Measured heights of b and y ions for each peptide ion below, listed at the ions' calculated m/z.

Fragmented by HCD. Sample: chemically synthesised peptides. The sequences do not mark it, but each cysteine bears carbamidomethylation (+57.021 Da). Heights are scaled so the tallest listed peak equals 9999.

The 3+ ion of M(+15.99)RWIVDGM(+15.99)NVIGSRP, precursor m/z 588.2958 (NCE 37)
529.309;9999 "y(5)"
416.225;6181 "y(4)"
603.307;2348 "b(4)"
874.424;1866 "b(7)"
702.376;1595 "b(5)"
742.421;1467 "y(7)"
817.403;1161 "b(6)"
628.378;1000 "y(6)"
1021.459;583 "b(8)"
116.071;558 "y(1)"
490.223;522 "b(3)"
1135.502;447 "b(9)"
437.716;415 "b(7)^2"
359.204;351 "y(3)"
304.144;335 "b(2)"
272.172;266 "y(2)"
409.205;193 "b(6)^2"
265.158;161 "y(5)^2"

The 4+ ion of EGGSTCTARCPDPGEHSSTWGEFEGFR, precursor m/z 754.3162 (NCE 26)
861.879;9999 "y(15)^2"
841.384;3405 "y(7)"
655.320;3381 "y(5)"
379.209;3069 "y(3)"
508.251;2099 "y(4)"
861.697;1986 "y(22)^3"
808.354;1777 "y(21)^3"
962.405;1507 "y(26)^3"
967.919;1478 "y(17)^2"
895.380;1201 "y(23)^3"
784.362;1149 "y(6)"
328.164;1108 "y(5)^2"
774.671;1045 "y(20)^3"
720.321;1029 "y(12)^2"
1027.463;1011 "y(8)"
187.071;815 "b(2)"
175.119;728 "y(1)"
1302.575;673 "y(11)"
924.391;638 "y(24)^3"
1215.543;625 "y(10)"
750.992;548 "y(19)^3"
813.353;454 "y(14)^2"
1128.511;442 "y(9)"
943.398;441 "y(25)^3"
645.615;403 "y(17)^3"
514.235;356 "y(8)^2"
1047.934;314 "y(18)^2"
919.392;211 "y(16)^2"
322.187;189 "y(2)"
646.753;180 "b(12)^2"
574.922;170 "y(15)^3"
540.714;161 "b(10)^2"
460.698;151 "b(9)^2"
244.093;149 "b(3)"

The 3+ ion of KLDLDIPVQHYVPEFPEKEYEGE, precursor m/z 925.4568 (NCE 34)
580.327;9999 "b(10)^2"
698.408;6268 "b(6)"
1022.588;6076 "b(9)"
661.859;5532 "b(11)^2"
980.421;3632 "y(8)"
711.393;3099 "b(12)^2"
585.324;3032 "b(5)"
1353.584;2539 "y(11)"
754.325;1913 "y(6)"
357.213;1854 "b(3)"
894.529;1734 "b(8)"
1127.489;1372 "y(9)"
242.186;1254 "b(2)"
470.297;1204 "b(4)"
148.060;1189 "y(1)"
398.234;1073 "b(7)^2"
205.082;1022 "y(2)"
824.441;673 "b(14)^2"
1159.647;566 "b(10)"
497.188;565 "y(4)"
1038.981;485 "y(17)^2"
897.975;478 "b(15)^2"
677.296;426 "y(11)^2"
511.798;423 "b(9)^2"
334.124;350 "y(3)"
1421.779;348 "b(12)"
1452.653;336 "y(12)"
883.368;312 "y(7)"
490.714;267 "y(8)^2"
447.768;266 "b(8)^2"

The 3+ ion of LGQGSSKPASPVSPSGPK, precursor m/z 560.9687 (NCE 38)
1023.547;9999 "y(11)"
572.304;5781 "y(6)"
485.272;5463 "y(5)"
768.425;4860 "y(8)"
855.457;2063 "y(9)"
301.187;1842 "y(3)"
384.716;1799 "y(8)^2"
171.113;1677 "b(2)"
671.372;1625 "y(7)"
244.166;1402 "y(2)"
147.113;1155 "y(1)"
926.494;1056 "y(10)"
356.193;781 "b(4)"
512.277;779 "y(11)^2"
388.219;704 "y(4)"
576.325;597 "y(12)^2"
691.867;478 "y(15)^2"
299.171;343 "b(3)"
428.232;262 "y(9)^2"
755.405;259 "b(8)"
913.474;240 "b(10)"
243.140;149 "y(5)^2"

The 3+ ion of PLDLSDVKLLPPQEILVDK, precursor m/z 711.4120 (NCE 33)
1038.583;9999 "y(9)"
519.795;8236 "y(9)^2"
326.171;3884 "b(3)"
941.530;2817 "y(8)"
211.144;2568 "b(2)"
491.284;2330 "b(9)^2"
641.314;2208 "b(6)"
147.113;2041 "y(1)"
981.562;1977 "b(9)"
1094.646;1705 "b(10)"
471.269;1443 "y(8)^2"
262.140;1433 "y(2)"
740.383;1241 "b(7)"
868.477;983 "b(8)"
1151.667;873 "y(10)"
526.287;851 "b(5)"
474.292;834 "y(4)"
773.430;807 "b(14)^2"
361.208;799 "y(3)"
439.255;780 "b(4)"
961.546;733 "y(17)^2"
1264.751;725 "y(11)"
844.477;582 "y(7)"
587.376;443 "y(5)"
1018.088;437 "y(18)^2"
716.419;346 "y(6)"

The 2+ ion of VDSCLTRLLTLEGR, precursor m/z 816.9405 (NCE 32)
709.893;9999 "y(12)^2"
232.140;1744 "y(2)"
1401.741;1102 "b(12)"
175.119;603 "y(1)"
688.399;524 "y(6)"
801.483;470 "y(7)"
575.315;389 "y(5)"
1058.566;356 "b(9)"
1458.762;299 "b(13)"
701.374;243 "b(12)^2"
1159.614;240 "b(10)"
1272.698;217 "b(11)"
945.482;169 "b(8)"
474.267;156 "y(4)"
215.103;143 "b(2)"
586.362;125 "y(10)^2"
832.398;125 "b(7)"
361.183;119 "y(3)"
462.165;112 "b(4)"
580.311;111 "b(10)^2"
529.819;94 "y(9)^2"
666.377;86 "y(11)^2"
767.406;68 "y(13)^2"

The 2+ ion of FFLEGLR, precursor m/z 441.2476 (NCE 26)
587.351;9999 "y(5)"
474.267;2942 "y(4)"
295.144;2746 "b(2)"
734.420;1933 "y(6)"
345.224;1361 "y(3)"
294.179;296 "y(5)^2"
408.228;277 "b(3)"
367.713;262 "y(6)^2"
175.119;234 "y(1)"
288.203;61 "y(2)"
537.271;59 "b(4)"

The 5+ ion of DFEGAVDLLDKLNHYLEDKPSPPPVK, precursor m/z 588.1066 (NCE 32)
773.418;9999 "y(20)^3"
537.340;8173 "y(5)"
263.103;8012 "b(2)"
721.424;7655 "y(7)"
697.381;5649 "y(18)^3"
735.076;4326 "y(19)^3"
361.216;4235 "y(7)^2"
147.113;4167 "y(1)"
685.372;3916 "y(12)^2"
659.686;3757 "y(17)^3"
440.287;2973 "y(4)"
603.840;2405 "y(11)^2"
806.441;2220 "y(21)^3"
624.372;1695 "y(6)"
989.026;1551 "y(17)^2"
867.465;1515 "y(15)^2"
621.344;1415 "y(16)^3"
482.777;1326 "y(9)^2"
269.173;1305 "y(5)^2"
931.512;1285 "y(16)^2"
425.263;1227 "y(8)^2"
343.234;1203 "y(3)"
964.546;1203 "y(9)"
1045.568;1113 "y(18)^2"
1093.589;1113 "y(10)"
810.923;1043 "y(14)^2"
392.145;1040 "b(3)"
1206.673;893 "y(11)"
849.127;679 "y(23)^3"
1369.736;667 "y(12)"
547.298;638 "y(10)^2"
246.181;507 "y(2)"

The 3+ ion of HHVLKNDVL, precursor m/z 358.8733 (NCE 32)
275.125;9999 "b(2)"
132.102;6474 "y(1)"
374.194;4709 "b(3)"
487.278;3032 "b(4)"
422.725;2502 "b(7)^2"
365.211;1608 "b(6)^2"
138.066;930 "b(2)^2"
615.373;502 "b(5)"
844.442;339 "b(7)"
351.213;268 "y(6)^2"
244.142;241 "b(4)^2"

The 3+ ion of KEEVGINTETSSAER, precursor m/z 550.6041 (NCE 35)
650.310;9999 "y(6)"
549.263;5517 "y(5)"
462.231;3303 "y(4)"
656.361;3257 "b(6)"
543.277;2600 "b(5)"
779.353;2096 "y(7)"
175.119;1600 "y(1)"
770.404;1496 "b(7)"
375.199;1454 "y(3)"
486.256;1088 "b(4)"
761.355;1019 "y(14)^2"
880.401;953 "y(8)"
387.187;676 "b(3)"
436.230;644 "b(8)^2"
871.452;625 "b(8)"
304.162;572 "y(2)"
258.145;535 "b(2)"
632.312;527 "y(12)^2"
551.275;376 "b(10)^2"
188.103;343 "y(3)^2"
1000.495;275 "b(9)"
994.444;245 "y(9)"
325.659;174 "y(6)^2"
275.135;157 "y(5)^2"
231.619;89 "y(4)^2"
385.706;88 "b(7)^2"
328.684;55 "b(6)^2"